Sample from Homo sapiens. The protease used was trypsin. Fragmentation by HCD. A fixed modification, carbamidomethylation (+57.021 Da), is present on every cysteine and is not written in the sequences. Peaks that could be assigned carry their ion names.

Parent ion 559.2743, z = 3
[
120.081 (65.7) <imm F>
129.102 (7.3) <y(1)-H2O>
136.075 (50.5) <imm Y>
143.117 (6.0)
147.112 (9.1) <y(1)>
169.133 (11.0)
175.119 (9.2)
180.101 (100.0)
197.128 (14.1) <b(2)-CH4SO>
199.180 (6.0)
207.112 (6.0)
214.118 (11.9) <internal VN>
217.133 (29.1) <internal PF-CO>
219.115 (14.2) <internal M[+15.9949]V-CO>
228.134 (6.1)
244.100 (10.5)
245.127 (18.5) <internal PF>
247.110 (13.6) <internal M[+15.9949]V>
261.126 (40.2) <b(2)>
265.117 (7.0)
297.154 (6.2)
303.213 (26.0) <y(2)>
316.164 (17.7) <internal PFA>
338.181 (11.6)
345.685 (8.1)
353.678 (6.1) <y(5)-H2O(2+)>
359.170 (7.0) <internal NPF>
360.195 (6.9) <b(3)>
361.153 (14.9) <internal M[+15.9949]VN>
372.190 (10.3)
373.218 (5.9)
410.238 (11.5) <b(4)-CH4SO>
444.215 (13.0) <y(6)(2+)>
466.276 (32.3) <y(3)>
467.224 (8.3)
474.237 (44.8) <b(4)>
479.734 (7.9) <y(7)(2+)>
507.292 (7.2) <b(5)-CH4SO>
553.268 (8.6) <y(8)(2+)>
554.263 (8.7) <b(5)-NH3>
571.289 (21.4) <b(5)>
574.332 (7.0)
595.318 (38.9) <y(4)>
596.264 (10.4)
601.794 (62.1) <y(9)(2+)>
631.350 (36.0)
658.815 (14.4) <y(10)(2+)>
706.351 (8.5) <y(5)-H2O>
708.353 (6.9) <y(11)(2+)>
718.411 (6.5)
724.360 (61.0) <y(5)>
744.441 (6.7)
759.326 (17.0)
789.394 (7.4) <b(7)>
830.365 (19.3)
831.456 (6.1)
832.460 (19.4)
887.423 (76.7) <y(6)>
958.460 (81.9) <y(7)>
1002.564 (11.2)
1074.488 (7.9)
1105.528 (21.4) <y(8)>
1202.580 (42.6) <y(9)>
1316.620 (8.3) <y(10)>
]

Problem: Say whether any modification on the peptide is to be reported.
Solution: Yes, record oxidation on M2.

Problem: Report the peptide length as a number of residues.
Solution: Number of residues: 13.

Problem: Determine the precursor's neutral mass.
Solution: First m/z − 1.00728, then × 3: 1674.801 Da.

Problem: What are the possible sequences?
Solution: LM[+15.9949]VNPFAYEEYRK
Reliability: confident, 99%